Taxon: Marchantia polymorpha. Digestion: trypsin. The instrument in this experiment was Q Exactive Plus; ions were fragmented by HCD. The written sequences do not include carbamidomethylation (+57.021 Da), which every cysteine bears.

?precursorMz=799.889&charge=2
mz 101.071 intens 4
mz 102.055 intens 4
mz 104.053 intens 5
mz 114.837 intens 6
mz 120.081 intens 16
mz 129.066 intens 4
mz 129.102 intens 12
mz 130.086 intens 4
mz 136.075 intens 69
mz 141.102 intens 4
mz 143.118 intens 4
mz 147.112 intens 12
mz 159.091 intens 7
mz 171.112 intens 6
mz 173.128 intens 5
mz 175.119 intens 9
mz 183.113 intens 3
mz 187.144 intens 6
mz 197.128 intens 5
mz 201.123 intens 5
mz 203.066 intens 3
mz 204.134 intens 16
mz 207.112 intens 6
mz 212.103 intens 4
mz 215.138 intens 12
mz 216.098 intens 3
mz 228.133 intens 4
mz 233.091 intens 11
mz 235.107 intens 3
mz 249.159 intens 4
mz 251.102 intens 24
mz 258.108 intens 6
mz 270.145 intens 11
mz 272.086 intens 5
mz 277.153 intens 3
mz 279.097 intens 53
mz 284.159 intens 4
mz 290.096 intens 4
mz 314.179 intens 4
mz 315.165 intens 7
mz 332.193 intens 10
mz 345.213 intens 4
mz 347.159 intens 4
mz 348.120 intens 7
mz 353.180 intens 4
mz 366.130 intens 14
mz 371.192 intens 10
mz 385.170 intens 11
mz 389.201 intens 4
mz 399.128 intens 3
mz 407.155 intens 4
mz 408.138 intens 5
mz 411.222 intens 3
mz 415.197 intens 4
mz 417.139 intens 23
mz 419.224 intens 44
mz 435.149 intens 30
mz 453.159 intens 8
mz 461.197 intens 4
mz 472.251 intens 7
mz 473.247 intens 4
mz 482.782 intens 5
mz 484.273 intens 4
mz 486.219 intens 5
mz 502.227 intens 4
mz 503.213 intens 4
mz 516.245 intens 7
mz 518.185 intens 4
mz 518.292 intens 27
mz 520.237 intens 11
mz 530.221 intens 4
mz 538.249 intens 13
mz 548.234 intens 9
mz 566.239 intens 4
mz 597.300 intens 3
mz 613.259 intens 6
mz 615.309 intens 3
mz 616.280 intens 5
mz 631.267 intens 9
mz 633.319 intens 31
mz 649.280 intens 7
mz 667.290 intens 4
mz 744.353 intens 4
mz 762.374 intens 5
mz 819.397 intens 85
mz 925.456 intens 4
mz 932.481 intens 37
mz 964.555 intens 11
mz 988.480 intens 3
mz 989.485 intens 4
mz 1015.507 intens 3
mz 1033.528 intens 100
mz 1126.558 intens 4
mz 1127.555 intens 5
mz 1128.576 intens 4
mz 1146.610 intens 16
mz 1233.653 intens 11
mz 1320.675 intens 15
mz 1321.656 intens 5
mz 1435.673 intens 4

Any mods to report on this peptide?
No, there is none to report.

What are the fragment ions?
1033.528 y9
819.397 y7
136.075 Imm-Y
279.097 b2
419.224 y4
932.481 y8
633.319 y6
435.149 b4-H2O
518.292 y5
251.102 a2
1146.610 y10
204.134 y2
1320.675 y12
366.130 b3
538.249 a5
147.112 y1
129.102 y1-H2O
215.138 int IT
1233.653 y11
332.193 y3
548.234 b5-H2O
453.159 b4
348.120 b3-H2O
649.280 b6-H2O
516.245 int TIWD
315.165 y3-NH3
159.091 Imm-W
187.144 int IT-CO
201.123 int SI
272.086 int DSS-H2O
197.128 int IT-H2O
173.128 int SI-CO
667.290 b6
389.201 int SSIT
101.071 Imm-Q
566.239 b5
415.197 int IWD
314.179 y3-H2O
130.086 y1-NH3
290.096 int DSS
203.066 int DS
216.098 int SQ
615.309 y6-H2O
183.113 int SI-H2O

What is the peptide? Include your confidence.
YDSSITIWDVSQGK
Est. probability: 0.99
Alternatives: none

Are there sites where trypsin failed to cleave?
None.

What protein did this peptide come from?
Aladin seven-bladed propeller domain-containing protein (Mp_5g23340, A0AAF6BLF9), residues 268 to 281.

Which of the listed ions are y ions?
y1, y2, y3, y4, y5, y6, y7, y8, y9, y10, y11 and y12.